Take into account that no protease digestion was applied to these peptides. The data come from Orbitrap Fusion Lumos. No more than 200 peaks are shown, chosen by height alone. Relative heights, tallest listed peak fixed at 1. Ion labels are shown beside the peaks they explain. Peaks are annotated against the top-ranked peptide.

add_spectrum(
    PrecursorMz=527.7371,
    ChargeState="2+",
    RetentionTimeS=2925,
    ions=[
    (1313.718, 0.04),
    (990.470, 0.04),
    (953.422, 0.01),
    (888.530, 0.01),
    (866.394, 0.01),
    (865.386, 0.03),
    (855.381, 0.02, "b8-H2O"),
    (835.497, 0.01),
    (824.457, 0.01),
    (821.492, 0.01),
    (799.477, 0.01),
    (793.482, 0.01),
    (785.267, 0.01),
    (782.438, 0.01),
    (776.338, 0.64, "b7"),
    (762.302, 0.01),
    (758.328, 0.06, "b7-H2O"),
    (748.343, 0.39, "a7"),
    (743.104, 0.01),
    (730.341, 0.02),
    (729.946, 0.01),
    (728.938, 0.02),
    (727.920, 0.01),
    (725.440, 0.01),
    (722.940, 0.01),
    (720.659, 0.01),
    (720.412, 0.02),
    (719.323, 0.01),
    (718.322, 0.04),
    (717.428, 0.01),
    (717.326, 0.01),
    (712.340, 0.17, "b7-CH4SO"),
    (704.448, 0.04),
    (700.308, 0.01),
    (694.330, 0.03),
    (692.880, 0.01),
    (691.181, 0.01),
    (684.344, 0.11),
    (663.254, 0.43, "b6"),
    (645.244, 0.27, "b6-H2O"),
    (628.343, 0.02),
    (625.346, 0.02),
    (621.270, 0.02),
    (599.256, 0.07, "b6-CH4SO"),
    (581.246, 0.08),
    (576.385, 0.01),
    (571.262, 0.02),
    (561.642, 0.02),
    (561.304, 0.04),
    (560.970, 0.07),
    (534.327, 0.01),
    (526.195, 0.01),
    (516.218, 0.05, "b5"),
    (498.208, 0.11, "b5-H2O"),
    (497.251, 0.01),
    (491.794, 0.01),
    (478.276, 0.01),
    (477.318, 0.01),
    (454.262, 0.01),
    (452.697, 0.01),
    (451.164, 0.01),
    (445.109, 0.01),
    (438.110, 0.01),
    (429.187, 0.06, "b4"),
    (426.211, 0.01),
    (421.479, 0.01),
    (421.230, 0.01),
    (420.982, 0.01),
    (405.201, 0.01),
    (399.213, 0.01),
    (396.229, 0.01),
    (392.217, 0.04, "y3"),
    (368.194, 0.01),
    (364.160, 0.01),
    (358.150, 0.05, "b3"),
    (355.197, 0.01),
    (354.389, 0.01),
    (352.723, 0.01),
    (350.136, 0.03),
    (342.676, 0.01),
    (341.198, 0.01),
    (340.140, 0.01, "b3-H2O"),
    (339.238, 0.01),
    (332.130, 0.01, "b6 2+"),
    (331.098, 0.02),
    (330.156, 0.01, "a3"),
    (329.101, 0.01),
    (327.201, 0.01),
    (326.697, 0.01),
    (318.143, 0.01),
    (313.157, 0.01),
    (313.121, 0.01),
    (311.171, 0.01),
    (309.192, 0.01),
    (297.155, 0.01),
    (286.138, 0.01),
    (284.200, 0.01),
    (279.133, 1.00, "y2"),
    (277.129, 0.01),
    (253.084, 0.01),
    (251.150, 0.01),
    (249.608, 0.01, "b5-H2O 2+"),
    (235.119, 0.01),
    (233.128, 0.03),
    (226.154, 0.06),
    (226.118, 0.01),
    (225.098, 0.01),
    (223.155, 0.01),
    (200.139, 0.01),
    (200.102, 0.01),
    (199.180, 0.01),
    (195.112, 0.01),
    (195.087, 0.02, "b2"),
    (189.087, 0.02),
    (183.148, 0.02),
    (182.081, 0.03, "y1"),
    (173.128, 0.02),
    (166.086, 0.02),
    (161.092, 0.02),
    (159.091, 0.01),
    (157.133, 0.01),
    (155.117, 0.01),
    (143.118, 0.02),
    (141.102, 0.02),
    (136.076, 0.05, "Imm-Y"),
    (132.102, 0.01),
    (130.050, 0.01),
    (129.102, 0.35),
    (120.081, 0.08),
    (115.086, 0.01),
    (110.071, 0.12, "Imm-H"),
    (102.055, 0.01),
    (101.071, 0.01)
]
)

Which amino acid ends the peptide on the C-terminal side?
Tyrosine (Y)

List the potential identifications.
HGYASM[Oxidation]LPY (99%)

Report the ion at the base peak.
m/z 279.133: y2, the last 2 residues (PY), charge 1+.